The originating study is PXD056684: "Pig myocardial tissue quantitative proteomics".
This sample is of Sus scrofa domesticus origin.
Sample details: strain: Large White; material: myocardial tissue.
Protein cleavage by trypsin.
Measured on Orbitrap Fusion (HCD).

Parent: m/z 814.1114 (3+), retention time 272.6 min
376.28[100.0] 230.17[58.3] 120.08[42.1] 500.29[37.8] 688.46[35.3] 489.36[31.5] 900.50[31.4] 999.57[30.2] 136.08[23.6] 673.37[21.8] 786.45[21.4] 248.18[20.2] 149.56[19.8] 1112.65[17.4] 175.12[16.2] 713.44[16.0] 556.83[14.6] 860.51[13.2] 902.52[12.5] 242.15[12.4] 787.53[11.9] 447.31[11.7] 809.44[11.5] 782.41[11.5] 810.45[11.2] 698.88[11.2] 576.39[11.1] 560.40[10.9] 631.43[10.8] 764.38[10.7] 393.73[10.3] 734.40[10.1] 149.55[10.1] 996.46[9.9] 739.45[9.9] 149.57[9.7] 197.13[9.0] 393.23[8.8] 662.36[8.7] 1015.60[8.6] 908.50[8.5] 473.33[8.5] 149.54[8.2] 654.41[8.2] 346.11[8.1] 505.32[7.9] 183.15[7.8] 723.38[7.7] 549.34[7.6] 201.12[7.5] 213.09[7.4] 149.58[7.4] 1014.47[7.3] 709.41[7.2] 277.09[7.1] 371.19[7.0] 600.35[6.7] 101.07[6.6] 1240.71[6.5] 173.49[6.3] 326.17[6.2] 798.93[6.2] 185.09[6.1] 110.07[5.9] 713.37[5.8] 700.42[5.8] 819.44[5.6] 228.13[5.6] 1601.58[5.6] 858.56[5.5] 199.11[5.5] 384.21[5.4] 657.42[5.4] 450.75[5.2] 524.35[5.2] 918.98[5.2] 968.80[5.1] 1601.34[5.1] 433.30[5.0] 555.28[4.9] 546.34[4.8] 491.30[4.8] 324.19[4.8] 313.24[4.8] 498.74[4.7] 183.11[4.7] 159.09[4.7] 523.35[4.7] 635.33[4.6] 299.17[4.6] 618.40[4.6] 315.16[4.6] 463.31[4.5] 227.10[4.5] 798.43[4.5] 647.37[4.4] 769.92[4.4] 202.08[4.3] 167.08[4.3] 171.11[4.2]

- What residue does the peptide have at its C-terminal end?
  Lysine, written K.

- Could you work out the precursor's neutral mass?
  Applying (m/z − 1.00728) × 3 yields 2439.312 Da.

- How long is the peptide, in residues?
  Its length is 16 residues.

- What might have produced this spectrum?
  (tmt)-NYQEYSLANIIYYSLK(tmt) (high)

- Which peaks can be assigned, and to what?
  - y1+, 376.28
- y2+, 489.36
- y3+, 576.39
- y4+, 739.45
- y5+, 902.52
- y6+, 1015.60
- b3+, 635.33
- b4+, 764.38
- b6+, 1014.47
- b6-H2O+, 996.46
- internal-LAN, 299.17
- imm(Q), 101.07
- imm(Y), 136.08
- intact tag, 230.17

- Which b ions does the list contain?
  b3, b4 and b6.

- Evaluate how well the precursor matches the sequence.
  Theoretical m/z = 814.1103, thus error = +1.3 ppm.